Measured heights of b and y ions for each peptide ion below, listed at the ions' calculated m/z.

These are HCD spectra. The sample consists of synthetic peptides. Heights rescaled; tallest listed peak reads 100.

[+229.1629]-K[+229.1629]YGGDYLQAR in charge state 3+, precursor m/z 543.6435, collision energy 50
175.1190 50.0 y1 / 246.1561 10.0 y2 /
294.2177 6.0 b1^2+ / 374.2146 6.0 y3 /
375.7494 2.0 b2^2+ / 404.2601 3.0 b3^2+ /
432.7708 6.0 b4^2+ / 487.2987 6.0 y4 /
490.2843 100.0 b5^2+ / 571.8160 4.0 b6^2+ /
587.4281 3.0 b1 / 650.3621 26.0 y5 /
765.3890 1.0 y6 / 879.4319 4.0 y8 /
979.5613 7.0 b5 / 1042.4952 4.0 y9

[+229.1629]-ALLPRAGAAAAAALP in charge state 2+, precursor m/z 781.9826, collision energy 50
116.0706 75.0 y1 / 229.1547 5.0 y2 /
301.2073 63.0 b1 / 414.2914 88.0 b2 /
454.7976 2.0 b7^2+ / 490.3161 5.0 b8^2+ /
525.8347 19.0 b9^2+ / 527.3754 100.0 b3 /
561.3533 33.0 b10^2+ / 596.8718 20.0 b11^2+ /
624.4282 1.0 b4 / 632.3904 5.0 b12^2+ /
979.6250 1.0 b8 / 1036.5898 1.0 y12 /
1050.6621 2.0 b9 / 1121.6992 3.0 b10 /
1192.7363 3.0 b11 / 1262.7579 2.0 y14 /
1263.7734 2.0 b12

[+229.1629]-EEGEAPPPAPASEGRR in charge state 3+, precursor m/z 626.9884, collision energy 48
175.1190 34.0 y1 / 194.6244 2.0 y3^2+ /
331.2201 9.0 y2 / 338.1803 1.0 y6^2+ /
359.2128 16.0 b1 / 386.7067 12.0 y7^2+ /
388.2415 5.0 y3 / 422.2252 2.0 y8^2+ /
470.7516 5.0 y9^2+ / 488.2554 17.0 b2 /
517.2841 2.0 y4 / 519.2780 5.0 y10^2+ /
545.2769 29.0 b3 / 604.3162 2.0 y5 /
674.3195 100.0 b4 / 745.3566 66.0 b5 /
772.4060 4.0 y7 / 842.4093 1.0 b6 /
843.4431 2.0 y8 / 940.4959 3.0 y9 /
1037.5487 2.0 y10

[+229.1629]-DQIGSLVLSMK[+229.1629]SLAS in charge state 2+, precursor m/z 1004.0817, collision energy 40
345.1971 89.0 b1 / 473.2557 100.0 b2 /
586.3398 33.0 b3 / 643.3613 28.0 b4 /
730.3933 49.0 b5 / 734.4610 18.0 y5 /
815.9838 24.0 b11^2+ / 843.4774 47.0 b6 /
859.4998 21.0 b12^2+ / 865.5015 11.0 y6 /
916.0418 6.0 b13^2+ / 942.5458 40.0 b7 /
951.5604 4.0 b14^2+ / 952.5335 16.0 y7 /
1055.6299 21.0 b8 / 1065.6176 13.0 y8 /
1142.6619 9.0 b9 / 1164.6859 6.0 y9 /
1273.7024 4.0 b10 / 1421.8235 5.0 y12